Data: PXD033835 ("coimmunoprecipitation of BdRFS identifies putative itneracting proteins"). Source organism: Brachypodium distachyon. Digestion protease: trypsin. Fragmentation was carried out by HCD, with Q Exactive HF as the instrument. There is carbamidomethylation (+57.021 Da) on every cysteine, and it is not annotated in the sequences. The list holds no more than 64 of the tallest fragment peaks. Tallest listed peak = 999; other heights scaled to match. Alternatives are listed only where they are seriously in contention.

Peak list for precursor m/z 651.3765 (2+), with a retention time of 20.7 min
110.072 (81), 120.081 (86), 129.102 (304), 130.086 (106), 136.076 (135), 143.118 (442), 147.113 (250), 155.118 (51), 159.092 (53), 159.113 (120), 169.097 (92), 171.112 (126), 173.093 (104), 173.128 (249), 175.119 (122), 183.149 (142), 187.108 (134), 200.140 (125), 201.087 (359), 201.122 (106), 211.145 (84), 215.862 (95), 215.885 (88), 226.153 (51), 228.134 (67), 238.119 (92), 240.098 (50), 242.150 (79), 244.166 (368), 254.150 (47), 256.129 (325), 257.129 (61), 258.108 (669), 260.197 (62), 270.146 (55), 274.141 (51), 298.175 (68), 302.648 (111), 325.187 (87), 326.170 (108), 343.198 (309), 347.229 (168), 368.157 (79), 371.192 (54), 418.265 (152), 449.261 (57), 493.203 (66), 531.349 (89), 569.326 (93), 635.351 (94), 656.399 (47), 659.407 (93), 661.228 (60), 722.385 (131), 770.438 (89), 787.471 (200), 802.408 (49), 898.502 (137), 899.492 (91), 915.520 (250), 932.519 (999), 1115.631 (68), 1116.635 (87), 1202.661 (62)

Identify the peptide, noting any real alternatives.
VSSIQQQLASLK - high, 99%

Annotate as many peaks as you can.
- y1, 147.11
- y2, 260.20
- y3, 347.23
- y4, 418.27
- y5, 531.35
- y6, 659.41
- y7, 787.47
- y8, 915.52
- y10, 1115.63
- y11, 1202.66
- b2, 187.11
- b3, 274.14
- y1-H2O, 129.10
- y1-NH3, 130.09
- y7-NH3, 770.44
- y8-NH3, 898.50
- y8-H2O²⁺, 449.26
- b2-H2O, 169.10
- b3-H2O, 256.13
- a2, 159.11
- y10 iso1, 1116.64

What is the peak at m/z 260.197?
Ion: y2. m/z: 260.197. Corresponds to the last 2 residues (LK), charge 1+.

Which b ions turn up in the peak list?
b2 and b3.